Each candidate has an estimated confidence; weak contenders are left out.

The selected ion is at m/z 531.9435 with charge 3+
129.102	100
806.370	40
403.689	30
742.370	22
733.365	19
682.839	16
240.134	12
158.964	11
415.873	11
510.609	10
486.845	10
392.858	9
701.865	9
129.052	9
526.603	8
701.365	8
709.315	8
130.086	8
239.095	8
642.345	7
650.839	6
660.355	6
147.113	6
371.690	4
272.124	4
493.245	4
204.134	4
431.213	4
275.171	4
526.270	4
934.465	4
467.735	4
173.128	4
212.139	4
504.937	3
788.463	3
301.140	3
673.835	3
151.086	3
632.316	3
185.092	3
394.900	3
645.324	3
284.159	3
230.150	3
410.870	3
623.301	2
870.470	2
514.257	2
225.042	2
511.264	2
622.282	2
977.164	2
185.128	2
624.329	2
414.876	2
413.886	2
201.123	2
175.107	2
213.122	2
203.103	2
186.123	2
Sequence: KTTSLEKPSEAM(ox)AGK
Reliability: 99%
Calculated monoisotopic mass: 1592.8080 Da | Backbone bonds with an ion: 11 of 14 | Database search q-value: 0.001 | Observed mass: 1592.809 Da
Peak identities:
m/z 129.10: y(1)-18
m/z 130.09: y(1)-17
m/z 147.11: y(1)
m/z 186.12: y(2)-18
m/z 204.13: y(2)
m/z 212.14: b(2)-18
m/z 213.12: b(2)-17
m/z 230.15: b(2)
m/z 275.17: y(3)
m/z 371.69: y(8)-64^2
m/z 403.69: y(8)^2
m/z 431.21: int. TSLE
m/z 467.74: y(9)^2
m/z 493.25: y(5)
m/z 510.61: precursor-64^3
m/z 526.27: precursor-17^3
m/z 622.28: y(6)
m/z 632.32: y(12)^2
m/z 642.35: b(6)-18
m/z 645.32: y(7)-64
m/z 650.84: y(13)-64^2
m/z 660.36: b(6)
m/z 673.84: y(13)-18^2
m/z 682.84: y(13)^2
m/z 701.37: y(14)-64^2
m/z 701.87: y(14)-64^2 isotope
m/z 709.32: y(7)
m/z 733.37: y(14)^2
m/z 742.37: y(8)-64
m/z 806.37: y(8)
m/z 870.47: y(9)-64
m/z 934.47: y(9)

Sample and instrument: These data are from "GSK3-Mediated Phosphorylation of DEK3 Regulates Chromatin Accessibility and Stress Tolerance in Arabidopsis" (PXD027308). The biological material was derived from Arabidopsis thaliana. Sample details: material: seedling nuclei; time: 10 days old; genotype: DEK3 T313D-GFP (phospho-mimic); treatment: GFP immunoprecipitation; extract: anti-GFP pull-down of cross-linked nuclear extract. The digest was prepared with trypsin. The fragmentation method was HCD, and the measurements were made on Q Exactive.